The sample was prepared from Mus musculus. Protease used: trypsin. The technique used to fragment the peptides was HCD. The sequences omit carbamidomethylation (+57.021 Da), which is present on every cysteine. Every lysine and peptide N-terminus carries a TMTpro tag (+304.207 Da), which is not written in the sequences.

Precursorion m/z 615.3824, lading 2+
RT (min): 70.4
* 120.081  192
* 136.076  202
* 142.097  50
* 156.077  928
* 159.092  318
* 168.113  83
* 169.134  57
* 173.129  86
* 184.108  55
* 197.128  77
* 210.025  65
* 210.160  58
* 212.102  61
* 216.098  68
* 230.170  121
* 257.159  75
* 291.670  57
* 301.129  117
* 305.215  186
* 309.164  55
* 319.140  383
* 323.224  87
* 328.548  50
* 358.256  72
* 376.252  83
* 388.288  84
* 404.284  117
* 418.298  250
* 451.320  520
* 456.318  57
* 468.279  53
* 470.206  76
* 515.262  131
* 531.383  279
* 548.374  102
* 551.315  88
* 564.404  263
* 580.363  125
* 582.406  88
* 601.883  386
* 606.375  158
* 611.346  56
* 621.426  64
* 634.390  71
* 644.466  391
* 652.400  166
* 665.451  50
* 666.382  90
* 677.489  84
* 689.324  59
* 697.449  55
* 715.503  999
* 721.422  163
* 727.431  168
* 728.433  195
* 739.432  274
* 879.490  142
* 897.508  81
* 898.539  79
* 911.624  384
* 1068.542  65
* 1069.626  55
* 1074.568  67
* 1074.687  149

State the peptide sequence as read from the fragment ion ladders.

The precursor appears at m/z 615.3824 with charge 2+; its neutral mass is 1228.750 Da.

From the C-terminus, the y series, with water plus one proton (19.018) as its origin:
y1 156.077: +137.059 = H
y2 319.140: +163.063 = Y
y4 515.262: +196.122 = possibly P + V
What is left from the last y ion to MH+: 714.50 = an unread stretch

Beginning at a proton (1.007), read the b ions from the N-terminus:
b1 418.298: +417.291 = L/I with the terminal +304.21
b2 531.383: +113.085 = L/I
b3 644.466: +113.083 = L/I
b4 715.503: +71.037 = A
b6 911.624: +196.121 = possibly P + V
b7 1074.687: +163.063 = Y
From the final b ion to the full peptide (MH+, water subtracted): 137.06 = H

Result: LLLA<196.121>YH, incomplete where a mass is shown. Leu and Ile weigh the same, so both are written L.

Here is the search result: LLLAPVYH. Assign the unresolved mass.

196.121: PV, 196.121 by calculation
Its calculated mass is 1228.750 Da, and the precursor gives 1228.750.

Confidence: 99%
Identified fragments:
  156.077 y(1)
  319.140 y(2)
  515.262 y(4)
  418.298 b(1)
  531.383 b(2)
  644.466 b(3)
  715.503 b(4)
  911.624 b(6)
  1074.687 b(7)
  301.129 y(2)-18
  606.375 precursor-18^2
  169.134 internal-PV-28
  197.128 internal-PV
  136.076 immonium Y
  305.215 tag ion